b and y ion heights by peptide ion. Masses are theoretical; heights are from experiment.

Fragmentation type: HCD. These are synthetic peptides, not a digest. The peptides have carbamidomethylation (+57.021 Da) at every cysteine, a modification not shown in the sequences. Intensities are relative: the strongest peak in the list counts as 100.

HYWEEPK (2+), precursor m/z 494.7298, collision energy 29
147.1128 12 y1
244.1656 100 y2
301.1295 62 b2
373.2082 5 y3
487.2088 10 b3
502.2508 7 y4
616.2514 19 b4
688.3301 41 y5
745.2940 44 b5
851.3934 42 y6

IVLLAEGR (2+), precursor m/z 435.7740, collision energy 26
175.1190 1 y1
213.1598 42 b2
232.1404 6 y2
326.2438 10 b3
329.6978 3 y6++
361.1830 4 y3
432.2201 31 y4
545.3042 33 y5
658.3882 100 y6
757.4567 10 y7

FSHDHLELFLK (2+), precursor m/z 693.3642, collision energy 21
147.1128 16 y1
235.1077 14 b2
260.1969 12 y2
487.1936 12 b4
563.7695 13 b9++
576.3140 100 y9++
619.8300 16 y10++
620.3115 26 b10++
624.2525 8 b5
649.3920 10 y5
762.4760 9 y6
866.3792 10 b7
899.5349 22 y7
979.4632 9 b8
1014.5618 22 y8
1126.5316 16 b9
1239.6157 26 b10

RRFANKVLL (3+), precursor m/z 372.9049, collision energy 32
132.1019 15 y1
157.1084 2 b2++
245.1860 5 y2
266.1612 2 b4++
323.1826 10 b5++
387.2301 100 b6++
436.7643 17 b7++
493.3063 7 b8++
531.3150 1 b4
645.3580 5 b5
773.4529 5 b6